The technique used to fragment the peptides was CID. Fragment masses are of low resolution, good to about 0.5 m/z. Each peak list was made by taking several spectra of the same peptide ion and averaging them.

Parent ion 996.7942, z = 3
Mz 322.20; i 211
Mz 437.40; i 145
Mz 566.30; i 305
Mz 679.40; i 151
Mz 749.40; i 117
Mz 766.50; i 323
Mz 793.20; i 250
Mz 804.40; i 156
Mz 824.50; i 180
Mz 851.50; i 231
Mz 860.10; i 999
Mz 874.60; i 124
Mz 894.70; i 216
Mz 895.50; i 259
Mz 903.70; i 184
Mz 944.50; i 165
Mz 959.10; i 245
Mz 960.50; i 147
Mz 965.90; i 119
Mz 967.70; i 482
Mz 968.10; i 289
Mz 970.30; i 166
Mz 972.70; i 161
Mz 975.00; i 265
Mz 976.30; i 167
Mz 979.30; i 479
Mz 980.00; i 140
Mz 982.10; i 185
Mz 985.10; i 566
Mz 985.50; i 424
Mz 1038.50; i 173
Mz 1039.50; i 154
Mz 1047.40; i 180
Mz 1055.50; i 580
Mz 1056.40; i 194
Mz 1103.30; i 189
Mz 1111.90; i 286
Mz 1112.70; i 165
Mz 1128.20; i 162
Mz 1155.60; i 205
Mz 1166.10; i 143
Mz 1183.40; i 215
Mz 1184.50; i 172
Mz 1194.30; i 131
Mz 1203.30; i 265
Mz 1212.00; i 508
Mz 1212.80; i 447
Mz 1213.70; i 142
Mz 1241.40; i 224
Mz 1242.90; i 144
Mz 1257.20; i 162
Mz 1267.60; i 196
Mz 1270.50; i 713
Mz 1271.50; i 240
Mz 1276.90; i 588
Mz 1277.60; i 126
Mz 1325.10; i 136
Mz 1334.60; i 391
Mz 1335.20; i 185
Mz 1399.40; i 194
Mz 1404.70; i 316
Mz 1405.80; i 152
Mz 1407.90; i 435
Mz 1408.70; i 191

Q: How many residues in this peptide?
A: Peptide length = 25 residues.

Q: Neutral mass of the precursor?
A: Result 2987.361 Da; calc: (m/z − 1.00728) × 3.

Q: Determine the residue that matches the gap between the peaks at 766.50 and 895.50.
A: A residue mass of 129.04, that of glutamate (E), matches the observed gap of 129.00.

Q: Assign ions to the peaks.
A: 322.20 is y2 | 566.30 is y4 | 679.40 is y5 | 749.40 is y12²⁺ or y6-NH3 | 766.50 is y6 | 793.20 is y13²⁺ | 860.10 is b15²⁺ | 874.60 is y14²⁺ | 894.70 is b16-H2O²⁺ | 895.50 is y7 | 903.70 is b16²⁺ | 967.70 is b17²⁺ | 1038.50 is y8-NH3 or b18-H2O²⁺ | 1047.40 is b18²⁺ | 1055.50 is y8 | 1056.40 is y8+i | 1111.90 is b19²⁺ | 1128.20 is y18²⁺ | 1155.60 is b20²⁺ | 1183.40 is y9 | 1203.30 is b21-H2O²⁺ | 1212.00 is b21²⁺ | 1241.40 is y20²⁺ | 1267.60 is b22-H2O²⁺ or y21-H2O²⁺ | 1270.50 is y10 | 1271.50 is y10+i | 1276.90 is y21²⁺ or b22²⁺ | 1325.10 is b23-H2O²⁺ | 1404.70 is b12 | 1405.80 is b12+i | 1407.90 is b24²⁺

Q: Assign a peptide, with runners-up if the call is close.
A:
#1 GYESALLEQHIYSNLSQC[Carbamidomethyl]ESLEDFR (prob. 99%)

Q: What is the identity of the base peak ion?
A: m/z 860.10, ion b15²⁺, the first 15 residues (GYESALLEQHIYSNL), charge 2+.

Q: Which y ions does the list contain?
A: y2, y4, y5, y6, y7, y8, y9, y10, y13, y14, y18 and y20.

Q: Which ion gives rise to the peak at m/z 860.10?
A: m/z 860.10 is b15²⁺: the first 15 residues (GYESALLEQHIYSNL), charge 2+.

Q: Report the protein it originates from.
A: V-type proton ATPase subunit d (vma6, O13753), residues 19 to 43.